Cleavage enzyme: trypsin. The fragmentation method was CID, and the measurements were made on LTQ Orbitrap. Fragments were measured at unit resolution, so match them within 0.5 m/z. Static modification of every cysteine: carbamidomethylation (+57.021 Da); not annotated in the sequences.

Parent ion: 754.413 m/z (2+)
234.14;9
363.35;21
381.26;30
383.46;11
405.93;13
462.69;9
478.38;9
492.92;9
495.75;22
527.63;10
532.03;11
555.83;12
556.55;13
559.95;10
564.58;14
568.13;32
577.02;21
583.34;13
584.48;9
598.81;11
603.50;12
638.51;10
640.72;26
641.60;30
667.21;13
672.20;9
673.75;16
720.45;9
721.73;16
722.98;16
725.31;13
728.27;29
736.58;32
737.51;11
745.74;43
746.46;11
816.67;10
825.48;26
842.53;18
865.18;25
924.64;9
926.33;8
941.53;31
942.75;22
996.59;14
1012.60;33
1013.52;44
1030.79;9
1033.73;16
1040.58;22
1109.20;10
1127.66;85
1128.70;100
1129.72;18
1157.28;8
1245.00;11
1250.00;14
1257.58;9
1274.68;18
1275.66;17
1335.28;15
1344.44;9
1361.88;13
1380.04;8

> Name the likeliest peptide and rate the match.
LIREATGTVADFSK (prob. 99%)

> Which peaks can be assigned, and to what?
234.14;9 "y2"
363.35;21 "?"
381.26;30 "y3"
383.46;11 "?"
405.93;13 "?"
462.69;9 "?"
478.38;9 "?"
492.92;9 "?"
495.75;22 "?"
527.63;10 "?"
532.03;11 "?"
555.83;12 "?"
556.55;13 "?"
559.95;10 "?"
564.58;14 "?"
568.13;32 "?"
577.02;21 "?"
583.34;13 "b5"
584.48;9 "?"
598.81;11 "?"
603.50;12 "?"
638.51;10 "?"
640.72;26 "?"
641.60;30 "y12^2+"
667.21;13 "?"
672.20;9 "?"
673.75;16 "?"
720.45;9 "?"
721.73;16 "?"
722.98;16 "?"
725.31;13 "?"
728.27;29 "?"
736.58;32 "?"
737.51;11 "?"
745.74;43 "p-18^2+"
746.46;11 "?"
816.67;10 "?"
825.48;26 "b8-17"
842.53;18 "b8"
865.18;25 "?"
924.64;9 "?"
926.33;8 "?"
941.53;31 "b9"
942.75;22 "?"
996.59;14 "y10"
1012.60;33 "b10"
1013.52;44 "?"
1030.79;9 "?"
1033.73;16 "?"
1040.58;22 "?"
1109.20;10 "?"
1127.66;85 "b11"
1128.70;100 "?"
1129.72;18 "?"
1157.28;8 "?"
1245.00;11 "?"
1250.00;14 "?"
1257.58;9 "b12-17"
1274.68;18 "b12"
1275.66;17 "b12 isotope"
1335.28;15 "?"
1344.44;9 "?"
1361.88;13 "?"
1380.04;8 "?"

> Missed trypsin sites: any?
The missed-cleavage count is 1, with no cut after R3.

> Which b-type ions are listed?
b5, b8, b9, b10, b11 and b12.